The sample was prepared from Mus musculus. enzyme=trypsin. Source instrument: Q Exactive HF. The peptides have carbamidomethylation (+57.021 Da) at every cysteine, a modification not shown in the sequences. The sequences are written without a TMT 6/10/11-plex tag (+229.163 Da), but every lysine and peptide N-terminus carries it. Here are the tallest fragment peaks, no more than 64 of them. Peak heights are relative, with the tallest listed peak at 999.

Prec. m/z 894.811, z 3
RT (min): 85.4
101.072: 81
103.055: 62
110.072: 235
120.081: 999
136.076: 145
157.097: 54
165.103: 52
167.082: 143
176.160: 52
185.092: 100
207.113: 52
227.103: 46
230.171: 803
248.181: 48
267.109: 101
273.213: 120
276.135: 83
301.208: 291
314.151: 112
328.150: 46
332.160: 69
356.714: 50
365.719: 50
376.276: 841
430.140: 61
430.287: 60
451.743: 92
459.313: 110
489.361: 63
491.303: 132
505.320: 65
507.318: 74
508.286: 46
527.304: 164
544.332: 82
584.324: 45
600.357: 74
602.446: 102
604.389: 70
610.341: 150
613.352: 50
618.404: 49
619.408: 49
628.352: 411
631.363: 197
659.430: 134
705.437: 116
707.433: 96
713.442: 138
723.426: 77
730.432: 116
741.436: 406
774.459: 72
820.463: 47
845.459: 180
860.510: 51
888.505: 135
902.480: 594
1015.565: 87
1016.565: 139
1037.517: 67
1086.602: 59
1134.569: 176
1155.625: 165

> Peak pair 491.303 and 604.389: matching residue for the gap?
The residue matching the gap of 113.086 is leucine or isoleucine (L/I), residue mass 113.084.

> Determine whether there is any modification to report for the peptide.
Nope.

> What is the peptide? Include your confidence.
SINSVDGLASVLYPGCDTLDK
How sure: very strong, 99%

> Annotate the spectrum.
* 136.076 = immonium Y
* 230.171 = intact tag
* 376.276 = y1
* 430.140 = int PGCD
* 430.287 = b2
* 491.303 = y2
* 527.304 = b3-NH3
* 544.332 = b3
* 604.389 = y3
* 613.352 = b4-H2O
* 631.363 = b4
* 705.437 = y4
* 730.432 = b5
* 820.463 = y5
* 845.459 = b6
* 902.480 = b7
* 1015.565 = b8
* 1037.517 = y7
* 1086.602 = b9
* 1134.569 = y8
* 1155.625 = b10-H2O

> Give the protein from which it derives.
Fatty acid CoA ligase Acsl3 (Acsl3, Q9CZW4), residues 70 to 90.

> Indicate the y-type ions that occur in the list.
y1, y2, y3, y4, y5, y7 and y8.